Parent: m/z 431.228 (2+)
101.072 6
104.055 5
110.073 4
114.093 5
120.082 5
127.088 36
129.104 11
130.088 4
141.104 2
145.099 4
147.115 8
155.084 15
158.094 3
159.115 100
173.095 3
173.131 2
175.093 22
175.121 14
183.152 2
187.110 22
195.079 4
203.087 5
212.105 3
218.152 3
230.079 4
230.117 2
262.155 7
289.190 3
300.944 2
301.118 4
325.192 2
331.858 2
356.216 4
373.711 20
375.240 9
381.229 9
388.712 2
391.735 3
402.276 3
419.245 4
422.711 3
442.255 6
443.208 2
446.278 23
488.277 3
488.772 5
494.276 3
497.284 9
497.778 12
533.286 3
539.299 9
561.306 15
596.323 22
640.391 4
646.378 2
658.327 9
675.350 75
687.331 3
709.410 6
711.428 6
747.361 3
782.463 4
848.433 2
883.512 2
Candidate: SVNDALSR - 90%
Modifications: none
Molecular formula: C34H60N12O14
Share of listed intensity explained: 47%
Bond coverage: 6 of 7
Observed mass: 860.441 Da
Order not fixed by the main ion series: S1-V2
Fragment assignments: 158.09 y1-17, 159.12 a2, 175.12 y1, 187.11 b2, 230.08 int ND, 262.16 y2, 301.12 int NDA, 375.24 y3, 446.28 y4, 561.31 y5, 658.33 y6-17, 675.35 y6

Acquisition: Sample details: material: bacterial cells; medium: meat simulation medium; time: exponential growth phase. Protease used: trypsin. Fragmentation by HCD; spectra measured on Q Exactive HF-X.